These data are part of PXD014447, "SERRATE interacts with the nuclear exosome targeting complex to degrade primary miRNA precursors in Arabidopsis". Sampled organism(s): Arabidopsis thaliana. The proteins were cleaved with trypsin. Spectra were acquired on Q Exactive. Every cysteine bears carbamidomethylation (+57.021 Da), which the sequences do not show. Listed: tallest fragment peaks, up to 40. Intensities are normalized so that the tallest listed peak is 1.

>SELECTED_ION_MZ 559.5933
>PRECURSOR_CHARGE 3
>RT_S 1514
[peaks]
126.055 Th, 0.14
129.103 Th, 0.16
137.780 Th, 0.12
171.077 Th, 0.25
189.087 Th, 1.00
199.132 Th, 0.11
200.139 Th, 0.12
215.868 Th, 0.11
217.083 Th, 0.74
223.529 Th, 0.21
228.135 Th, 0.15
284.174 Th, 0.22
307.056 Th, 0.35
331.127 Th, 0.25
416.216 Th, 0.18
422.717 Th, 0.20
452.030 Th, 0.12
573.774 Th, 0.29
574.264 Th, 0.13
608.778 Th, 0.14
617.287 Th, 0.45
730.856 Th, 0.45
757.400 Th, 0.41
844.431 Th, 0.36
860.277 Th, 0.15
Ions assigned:
* 284.174 = y(2) +HK
* 757.400 = y(8)
* 844.431 = y(9) +S
* 422.717 = y(9)++
* 573.774 = y(13)++
* 617.287 = y(14)++ +S
* 730.856 = y(17)++ +GGI
* 217.083 = b(2) +SE
* 331.127 = b(4) +GG
* 129.103 = y(1)-H2O
* 608.778 = y(14)-NH3++
* 189.087 = a(2)
* 228.135 = internal GGI
Proposed peptide: SEGGISGGGMSGGSGSKHK
Match probability: 0.90
Formula: C65H109N23O27S
Explained intensity: 71%
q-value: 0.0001